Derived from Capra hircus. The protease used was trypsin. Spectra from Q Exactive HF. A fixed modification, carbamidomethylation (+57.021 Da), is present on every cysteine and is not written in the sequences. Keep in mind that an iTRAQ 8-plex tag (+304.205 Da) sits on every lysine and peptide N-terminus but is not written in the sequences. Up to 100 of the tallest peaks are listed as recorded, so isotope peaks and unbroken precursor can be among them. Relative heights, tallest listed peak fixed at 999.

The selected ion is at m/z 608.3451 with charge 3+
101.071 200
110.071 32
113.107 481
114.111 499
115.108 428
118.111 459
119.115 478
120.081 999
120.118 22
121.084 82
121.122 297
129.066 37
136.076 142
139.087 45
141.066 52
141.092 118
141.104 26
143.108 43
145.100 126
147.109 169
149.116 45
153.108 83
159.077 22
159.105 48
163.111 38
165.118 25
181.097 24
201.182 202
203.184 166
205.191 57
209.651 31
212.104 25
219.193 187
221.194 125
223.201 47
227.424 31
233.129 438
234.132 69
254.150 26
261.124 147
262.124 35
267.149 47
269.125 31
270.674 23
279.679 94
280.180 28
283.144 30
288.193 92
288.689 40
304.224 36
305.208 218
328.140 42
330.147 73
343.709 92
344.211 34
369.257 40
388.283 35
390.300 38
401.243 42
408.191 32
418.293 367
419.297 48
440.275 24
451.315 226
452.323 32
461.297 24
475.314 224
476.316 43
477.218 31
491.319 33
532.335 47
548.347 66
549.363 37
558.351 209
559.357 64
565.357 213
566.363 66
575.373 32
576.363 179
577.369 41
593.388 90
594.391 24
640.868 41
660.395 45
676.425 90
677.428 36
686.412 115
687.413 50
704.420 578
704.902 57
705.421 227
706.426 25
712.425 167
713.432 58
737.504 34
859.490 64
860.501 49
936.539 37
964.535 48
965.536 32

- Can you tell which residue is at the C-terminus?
  K = lysine.

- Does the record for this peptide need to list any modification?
  None.

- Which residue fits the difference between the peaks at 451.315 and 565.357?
  The spacing of 114.042 matches asparagine (N), whose residue mass is 114.043.

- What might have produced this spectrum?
  LGTQPYFFNK 0.99

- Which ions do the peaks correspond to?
  704.420 = b(4); 114.111 = reporter; 113.107 = reporter; 119.115 = reporter; 118.111 = reporter; 115.108 = reporter; 418.293 = b(1); 121.122 = reporter; 705.421 = b(4) 13C; 451.315 = y(1); 475.314 = b(2); 305.208 = tag ion; 565.357 = y(2); 558.351 = b(3)-H2O; 101.071 = imm. Q; 576.363 = b(3); 712.425 = y(3); 136.076 = imm. Y; 686.412 = b(4)-H2O; 676.425 = a(4); 566.363 = y(2) 13C; 559.357 = b(3)-H2O 13C; 859.490 = y(4); 713.432 = y(3) 13C; 687.413 = b(4)-H2O 13C; 860.501 = y(4) 13C; 419.297 = b(1) 13C; 964.535 = b(6); 476.316 = b(2) 13C; 577.369 = b(3) 13C; 390.300 = a(1); 936.539 = a(6); 677.428 = a(4) 13C; 408.191 = internal PYF; 965.536 = b(6) 13C; 706.426 = b(4) 13C2; 120.118 = reporter

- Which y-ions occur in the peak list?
  y1, y2, y3 and y4.

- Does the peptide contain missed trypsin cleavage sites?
  No, none.

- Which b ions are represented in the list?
  b1, b2, b3, b4 and b6.